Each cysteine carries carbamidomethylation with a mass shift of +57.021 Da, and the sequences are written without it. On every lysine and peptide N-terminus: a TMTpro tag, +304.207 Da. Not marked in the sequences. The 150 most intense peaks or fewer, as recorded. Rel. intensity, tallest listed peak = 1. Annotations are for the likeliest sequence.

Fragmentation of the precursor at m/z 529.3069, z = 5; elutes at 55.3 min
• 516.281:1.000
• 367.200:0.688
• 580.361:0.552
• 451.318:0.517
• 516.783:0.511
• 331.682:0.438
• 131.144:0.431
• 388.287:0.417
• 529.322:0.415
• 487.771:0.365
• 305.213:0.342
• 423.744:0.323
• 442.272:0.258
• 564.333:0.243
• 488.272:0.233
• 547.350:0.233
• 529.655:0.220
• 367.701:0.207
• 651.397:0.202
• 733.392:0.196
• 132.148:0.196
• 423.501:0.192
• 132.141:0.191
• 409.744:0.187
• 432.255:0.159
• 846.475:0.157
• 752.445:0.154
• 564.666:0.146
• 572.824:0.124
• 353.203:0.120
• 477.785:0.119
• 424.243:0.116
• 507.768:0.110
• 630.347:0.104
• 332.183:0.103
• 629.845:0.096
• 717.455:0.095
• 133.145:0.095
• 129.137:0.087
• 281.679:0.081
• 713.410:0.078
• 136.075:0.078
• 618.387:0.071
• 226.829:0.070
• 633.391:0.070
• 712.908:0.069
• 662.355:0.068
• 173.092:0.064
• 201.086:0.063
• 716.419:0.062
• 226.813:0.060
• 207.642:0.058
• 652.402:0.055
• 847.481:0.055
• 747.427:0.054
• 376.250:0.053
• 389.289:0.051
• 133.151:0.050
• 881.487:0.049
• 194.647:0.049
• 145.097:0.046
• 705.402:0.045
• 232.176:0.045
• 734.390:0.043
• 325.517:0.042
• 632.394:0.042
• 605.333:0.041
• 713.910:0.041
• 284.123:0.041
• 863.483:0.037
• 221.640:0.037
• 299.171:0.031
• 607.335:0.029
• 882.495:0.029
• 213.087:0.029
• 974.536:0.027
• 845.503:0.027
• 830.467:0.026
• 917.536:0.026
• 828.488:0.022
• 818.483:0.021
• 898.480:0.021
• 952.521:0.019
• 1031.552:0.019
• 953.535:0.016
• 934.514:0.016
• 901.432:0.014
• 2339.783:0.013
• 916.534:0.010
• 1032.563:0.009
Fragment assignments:
m/z 129.137: reporter ion
m/z 131.144: reporter ion
m/z 132.141: reporter ion
m/z 132.148: reporter ion
m/z 133.145: reporter ion
m/z 133.151: reporter ion
m/z 136.075: Y immonium
m/z 145.097: TA-CO internal
m/z 173.092: TA internal
m/z 201.086: AE internal
m/z 221.640: b1^2+
m/z 281.679: y2-H2O^2+
m/z 299.171: LQG internal
m/z 305.213: tag ion
m/z 331.682: b3^2+
m/z 332.183: b3^2+ isotope
m/z 367.200: b4^2+
m/z 367.701: b4^2+ isotope
m/z 423.744: b5^2+
m/z 424.243: b5^2+ isotope
m/z 442.272: b1
m/z 451.318: y1
m/z 487.771: b6^2+
m/z 488.272: b6^2+ isotope
m/z 507.768: b7-NH3^2+
m/z 516.281: b7^2+
m/z 516.783: b7^2+ isotope
m/z 547.350: NK internal
m/z 564.333: b10^3+
m/z 564.666: b10^3+ isotope
m/z 572.824: b8^2+
m/z 580.361: y2
m/z 605.333: b2
m/z 618.387: NKA internal
m/z 629.845: b9^2+
m/z 630.347: b9^2+ isotope
m/z 633.391: y3-H2O
m/z 651.397: y3
m/z 652.402: y3 isotope
m/z 662.355: b3
m/z 705.402: a4
m/z 717.455: GLNK internal
m/z 733.392: b4
m/z 734.390: b4 isotope
m/z 747.427: NKAE internal
m/z 752.445: y4
m/z 818.483: a5
m/z 846.475: b5
m/z 847.481: b5 isotope
m/z 863.483: y5-H2O
m/z 881.487: y5
m/z 882.495: y5 isotope
m/z 934.514: y6-H2O
m/z 952.521: y6
m/z 974.536: b6
m/z 1031.552: b7
m/z 1032.563: b7 isotope
Putative IDs:
  HYGALQGLNKAETAEK, 0.99
Monoisotopic mass: 2641.5009 Da
Explained intensity: 77%
Bonds covered: 15 of 15
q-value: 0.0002
Precursor neutral mass: 2641.498 Da

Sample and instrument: The protease here was trypsin. Measurements were performed with Orbitrap Fusion Lumos as the instrument.